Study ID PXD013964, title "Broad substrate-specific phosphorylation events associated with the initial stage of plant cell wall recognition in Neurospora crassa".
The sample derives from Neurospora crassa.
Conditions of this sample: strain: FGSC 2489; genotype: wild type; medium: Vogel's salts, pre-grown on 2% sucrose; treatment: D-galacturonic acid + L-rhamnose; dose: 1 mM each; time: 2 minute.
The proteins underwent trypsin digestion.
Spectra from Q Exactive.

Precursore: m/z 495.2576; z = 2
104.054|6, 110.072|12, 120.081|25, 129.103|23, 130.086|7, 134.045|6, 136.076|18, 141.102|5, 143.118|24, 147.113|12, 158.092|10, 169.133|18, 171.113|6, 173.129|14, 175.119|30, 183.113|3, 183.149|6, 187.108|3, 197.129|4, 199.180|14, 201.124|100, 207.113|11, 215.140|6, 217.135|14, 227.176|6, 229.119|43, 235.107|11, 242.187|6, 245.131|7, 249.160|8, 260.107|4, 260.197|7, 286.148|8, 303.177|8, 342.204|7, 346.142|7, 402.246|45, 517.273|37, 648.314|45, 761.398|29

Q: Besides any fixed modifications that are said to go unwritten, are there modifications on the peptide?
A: None to report.

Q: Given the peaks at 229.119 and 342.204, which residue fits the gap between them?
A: The step is 113.085; leucine or isoleucine (L/I) has residue mass 113.084 and matches it.

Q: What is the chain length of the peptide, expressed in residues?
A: 9 residues in total.

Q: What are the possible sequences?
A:
#1 DLLMDVAGR, 0.99

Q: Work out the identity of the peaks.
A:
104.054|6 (imm M), 110.072|12 (?), 120.081|25 (?), 129.103|23 (?), 130.086|7 (?), 134.045|6 (?), 136.076|18 (?), 141.102|5 (?), 143.118|24 (int(VA-CO)), 147.113|12 (?), 158.092|10 (y1-NH3), 169.133|18 (?), 171.113|6 (int(VA)), 173.129|14 (?), 175.119|30 (y1), 183.113|3 (?), 183.149|6 (?), 187.108|3 (?), 197.129|4 (?), 199.180|14 (int(LL-CO)), 201.124|100 (a2), 207.113|11 (?), 215.140|6 (?), 217.135|14 (int(LM-CO)), 227.176|6 (int(LL)), 229.119|43 (b2), 235.107|11 (?), 242.187|6 (?), 245.131|7 (int(LM)), 249.160|8 (?), 260.107|4 (?), 260.197|7 (?), 286.148|8 (y3-NH3), 303.177|8 (y3), 342.204|7 (b3), 346.142|7 (int(MDV)), 402.246|45 (y4), 517.273|37 (y5), 648.314|45 (y6), 761.398|29 (y7)

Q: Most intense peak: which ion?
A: The signal at m/z 201.124 corresponds to a2, namely the first 2 residues (DL), charge 1+, minus CO.

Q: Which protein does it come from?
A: Salicylaldehyde dehydrogenase (NCU02056, Q7SDE2), residues 108 to 116.

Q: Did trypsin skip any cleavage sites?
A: There are none.